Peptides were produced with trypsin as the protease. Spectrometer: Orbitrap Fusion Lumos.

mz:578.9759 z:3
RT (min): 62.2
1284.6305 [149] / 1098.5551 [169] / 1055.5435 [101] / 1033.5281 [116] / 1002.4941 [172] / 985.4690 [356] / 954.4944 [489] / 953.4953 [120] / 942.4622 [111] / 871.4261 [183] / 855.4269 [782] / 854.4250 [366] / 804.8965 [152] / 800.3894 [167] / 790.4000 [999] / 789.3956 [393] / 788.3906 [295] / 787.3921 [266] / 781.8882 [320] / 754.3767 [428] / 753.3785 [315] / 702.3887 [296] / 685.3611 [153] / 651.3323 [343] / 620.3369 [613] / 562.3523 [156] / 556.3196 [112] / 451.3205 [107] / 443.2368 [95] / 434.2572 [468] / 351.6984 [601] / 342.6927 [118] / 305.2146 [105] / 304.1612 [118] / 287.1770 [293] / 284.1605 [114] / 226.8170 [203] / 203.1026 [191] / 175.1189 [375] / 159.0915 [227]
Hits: {"[TMTpro]-EWLNADELRER": "almost certain, 99%"}
Formula: C69[13C]7H120N20[15N]2O24
Precursor mass error: +2.1 ppm
Share of listed intensity explained: 47%
Bonds covered: 7 of 10
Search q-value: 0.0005
Measured neutral mass: 1733.906 Da
Residues whose order the peaks leave open: N4-D6, L8-R9
Peak annotations:
1284.6305 [149] <y10-NH3+> / 1098.5551 [169] <y9-NH3+> / 1055.5435 [101] <?> / 1033.5281 [116] <b6+> / 1002.4941 [172] <y8+> / 985.4690 [356] <y8-NH3+> / 954.4944 [489] <?> / 953.4953 [120] <?> / 942.4622 [111] <?> / 871.4261 [183] <y7-NH3+> / 855.4269 [782] <?> / 854.4250 [366] <?> / 804.8965 [152] <?> / 800.3894 [167] <y6-NH3+> / 790.4000 [999] <?> / 789.3956 [393] <?> / 788.3906 [295] <?> / 787.3921 [266] <?> / 781.8882 [320] <?> / 754.3767 [428] <?> / 753.3785 [315] <?> / 702.3887 [296] <y5+> / 685.3611 [153] <y5-NH3+> / 651.3323 [343] <y10++> / 620.3369 [613] <b2+> / 562.3523 [156] <?> / 556.3196 [112] <y4-NH3+> / 451.3205 [107] <?> / 443.2368 [95] <y3-NH3+> / 434.2572 [468] <b1+> / 351.6984 [601] <y5++> / 342.6927 [118] <y5-H2O++> / 305.2146 [105] <whole tag> / 304.1612 [118] <y2+> / 287.1770 [293] <y4++> / 284.1605 [114] <?> / 226.8170 [203] <?> / 203.1026 [191] <?> / 175.1189 [375] <y1+> / 159.0915 [227] <Imm-W>